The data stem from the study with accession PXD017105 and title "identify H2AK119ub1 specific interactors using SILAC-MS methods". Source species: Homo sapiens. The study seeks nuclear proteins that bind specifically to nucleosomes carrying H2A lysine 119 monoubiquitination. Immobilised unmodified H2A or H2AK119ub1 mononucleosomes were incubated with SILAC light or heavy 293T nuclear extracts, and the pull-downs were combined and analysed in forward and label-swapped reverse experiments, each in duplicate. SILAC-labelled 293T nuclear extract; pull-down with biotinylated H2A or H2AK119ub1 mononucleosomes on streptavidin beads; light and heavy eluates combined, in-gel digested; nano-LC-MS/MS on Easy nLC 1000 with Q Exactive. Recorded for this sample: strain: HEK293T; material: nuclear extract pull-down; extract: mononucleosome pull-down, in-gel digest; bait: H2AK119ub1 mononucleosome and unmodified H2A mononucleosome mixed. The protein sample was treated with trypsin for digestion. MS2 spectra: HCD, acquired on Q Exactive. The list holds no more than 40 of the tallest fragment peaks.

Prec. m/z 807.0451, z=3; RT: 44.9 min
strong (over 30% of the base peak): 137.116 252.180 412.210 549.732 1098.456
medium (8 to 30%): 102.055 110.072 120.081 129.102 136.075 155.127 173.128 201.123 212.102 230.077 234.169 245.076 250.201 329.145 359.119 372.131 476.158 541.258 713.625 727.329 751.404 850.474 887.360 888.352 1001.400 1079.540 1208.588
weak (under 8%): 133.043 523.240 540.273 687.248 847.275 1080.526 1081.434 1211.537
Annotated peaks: y1 = 155.127; y2 = 252.180; y3 = 412.210; y4 = 541.258; y5 = 727.329; y6 = 887.360; y7 = 1001.400; y8 = 1098.456; y8^2 = 549.732; y9 = 1211.537; b2 = 250.201; b7 = 751.404; b8 = 850.474; b10 = 1079.540; b10^2 = 540.273; b11 = 1208.588; y1-H2O = 137.116; y2-H2O = 234.169; y4-H2O = 523.240; y8-NH3 = 1081.434; internal PN = 212.102; internal ND = 230.077; internal DE = 245.076; internal VND = 329.145; internal NDE = 359.119; internal PNC(cam) = 372.131; internal C(cam)WE = 476.158; immonium E = 102.055; immonium C(cam) = 133.043
Leading candidate: IK(+8)ESEGVVNDELPNC(cam)WEC(cam)PK(+8), confident
Modifications: a heavy SILAC label on K2, carbamidomethylation on C15, carbamidomethylation on C18 and a heavy SILAC label on K20
Calculated monoisotopic mass: 2418.1166 Da
Share of listed intensity explained: 83%
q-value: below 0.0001
From protein: Lysine-specific demethylase 2B (KDM2B, Q8NHM5)
Taxon: Homo sapiens
Measured neutral mass: 2418.113 Da
Order not shown by the fragments: I1-K2, E3-V7, N9-D10